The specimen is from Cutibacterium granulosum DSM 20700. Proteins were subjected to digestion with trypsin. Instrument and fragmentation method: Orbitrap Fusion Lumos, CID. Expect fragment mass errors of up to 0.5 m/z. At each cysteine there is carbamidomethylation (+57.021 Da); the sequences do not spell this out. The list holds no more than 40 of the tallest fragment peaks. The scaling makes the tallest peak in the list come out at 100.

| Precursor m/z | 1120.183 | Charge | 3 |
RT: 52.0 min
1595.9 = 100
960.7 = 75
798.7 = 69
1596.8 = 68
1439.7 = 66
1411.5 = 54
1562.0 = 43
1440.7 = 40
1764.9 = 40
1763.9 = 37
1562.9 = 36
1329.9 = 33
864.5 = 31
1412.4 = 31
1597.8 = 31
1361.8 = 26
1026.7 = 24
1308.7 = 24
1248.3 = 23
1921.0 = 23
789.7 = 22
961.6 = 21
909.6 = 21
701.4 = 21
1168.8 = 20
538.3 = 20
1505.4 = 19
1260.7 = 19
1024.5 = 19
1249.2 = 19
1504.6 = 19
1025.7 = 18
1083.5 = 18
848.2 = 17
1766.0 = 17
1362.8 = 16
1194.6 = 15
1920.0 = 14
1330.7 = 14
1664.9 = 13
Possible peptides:
* VHDSVYYCVANMPGAVPHTSTYSLTNSTMR (prob. 0.99)
Molecular formula: C144H220N40O47S3
Theoretical neutral mass: 3357.5217 Da
Bonds covered: 14 of 29
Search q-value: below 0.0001
From protein: Alanine dehydrogenase (H641_02918, U1F0M3)
Position in protein: 290-319
Neutral mass: 3357.527 Da
Order not shown by the fragments: V1-H2, S4-V5, V9-A10, P13-A15, P17-H18, S20-Y22, S23-R30
Fragment ions:
1595.9 = 100 [y14]
960.7 = 75 [y18(2+)]
798.7 = 69 [y14(2+)]
1596.8 = 68 [y14+i]
1439.7 = 66 [b12]
1411.5 = 54 [y25(2+)]
1562.0 = 43 [y28(2+)]
1440.7 = 40 [b12+i]
1764.9 = 40 [b16+i]
1763.9 = 37 [b16]
1562.9 = 36 [n/a]
1329.9 = 33 [y24(2+)]
864.5 = 31 [b7]
1412.4 = 31 [n/a]
1597.8 = 31 [n/a]
1361.8 = 26 [y12]
1026.7 = 24 [n/a]
1308.7 = 24 [b11]
1248.3 = 23 [y23(2+)]
1921.0 = 23 [n/a]
789.7 = 22 [n/a]
961.6 = 21 [n/a]
909.6 = 21 [y8]
701.4 = 21 [b6]
1168.8 = 20 [n/a]
538.3 = 20 [b5]
1505.4 = 19 [n/a]
1260.7 = 19 [y11]
1024.5 = 19 [b8]
1249.2 = 19 [n/a]
1504.6 = 19 [y27(2+)]
1025.7 = 18 [n/a]
1083.5 = 18 [y20(2+)]
848.2 = 17 [y15(2+)]
1766.0 = 17 [n/a]
1362.8 = 16 [y12+i]
1194.6 = 15 [b10]
1920.0 = 14 [y18]
1330.7 = 14 [n/a]
1664.9 = 13 [b15]